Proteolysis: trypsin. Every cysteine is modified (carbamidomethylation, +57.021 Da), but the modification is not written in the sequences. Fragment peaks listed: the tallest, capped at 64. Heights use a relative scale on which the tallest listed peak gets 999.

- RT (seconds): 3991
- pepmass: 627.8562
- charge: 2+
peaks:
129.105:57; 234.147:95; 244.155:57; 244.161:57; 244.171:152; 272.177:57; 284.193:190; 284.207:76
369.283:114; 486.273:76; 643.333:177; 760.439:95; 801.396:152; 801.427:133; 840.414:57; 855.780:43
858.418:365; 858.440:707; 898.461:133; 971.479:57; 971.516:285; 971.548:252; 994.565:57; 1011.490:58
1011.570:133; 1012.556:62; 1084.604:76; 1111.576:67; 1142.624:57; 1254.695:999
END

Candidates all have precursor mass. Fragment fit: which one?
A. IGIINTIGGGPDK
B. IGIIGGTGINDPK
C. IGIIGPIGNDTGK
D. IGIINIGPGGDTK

Option B.

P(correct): 99%
Assignments:
244.161: y2
643.333: y6
801.396: y8
858.440: y9
971.516: y10
1084.604: y11
284.193: b3
840.414: y9-H2O
1254.695: precursor